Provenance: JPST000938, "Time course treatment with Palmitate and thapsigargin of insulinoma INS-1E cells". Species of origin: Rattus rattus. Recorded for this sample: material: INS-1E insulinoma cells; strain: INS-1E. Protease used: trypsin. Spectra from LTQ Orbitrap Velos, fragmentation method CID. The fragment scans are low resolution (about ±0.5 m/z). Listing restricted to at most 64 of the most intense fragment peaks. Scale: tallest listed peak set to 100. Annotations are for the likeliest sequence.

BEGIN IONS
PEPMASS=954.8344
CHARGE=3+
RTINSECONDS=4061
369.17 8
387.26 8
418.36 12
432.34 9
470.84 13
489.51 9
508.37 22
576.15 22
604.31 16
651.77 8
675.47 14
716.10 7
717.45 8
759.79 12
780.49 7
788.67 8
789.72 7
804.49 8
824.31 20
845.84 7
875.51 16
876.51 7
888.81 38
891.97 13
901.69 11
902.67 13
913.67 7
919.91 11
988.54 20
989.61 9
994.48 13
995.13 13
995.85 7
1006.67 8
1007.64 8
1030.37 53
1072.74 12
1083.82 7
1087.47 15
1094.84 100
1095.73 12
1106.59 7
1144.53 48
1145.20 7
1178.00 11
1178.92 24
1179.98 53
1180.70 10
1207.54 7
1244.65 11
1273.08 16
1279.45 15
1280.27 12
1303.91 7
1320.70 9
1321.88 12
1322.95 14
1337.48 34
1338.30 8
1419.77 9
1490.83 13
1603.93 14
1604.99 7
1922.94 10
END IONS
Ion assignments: 508.37 (y2) | 470.84 (y3^2) | 651.77 (y6^2) | 716.10 (y7^2) | 759.79 (y8^2) | 888.81 (y10^2) | 994.48 (y12^2) | 1030.37 (y13^2) | 1094.84 (y14^2) | 1144.53 (y15^2) | 1179.98 (y16^2) | 1244.65 (y17^2) | 1273.08 (y18^2) | 1337.48 (y19^2) | 891.97 (y19^3) | 576.15 (b5) | 675.47 (b6) | 804.49 (b7) | 875.51 (b8) | 988.54 (b9) | 1087.47 (b10) | 1922.94 (b17) | 1178.00 (b18^2) | 876.51 (b8 iso1) | 989.61 (b9 iso1)
Peptide call: (ac)-M(ox)EGEAVEAIVEESETFIK(itraq8)GK(itraq8)
Reliability: confident
Modified residues: acetylation on the N-terminus, oxidation on M1, an iTRAQ 8-plex tag on K18 and an iTRAQ 8-plex tag on K20; Formula: C111[13C]14H204N28[15N]2O43S; Precursor mass error: -0.6 ppm; Share of listed intensity explained: 59%; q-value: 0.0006; Protein: Transcriptional repressor CTCF (Ctcf, Q9R1D1); Residues the ladder does not order: T15-I17, G19-K20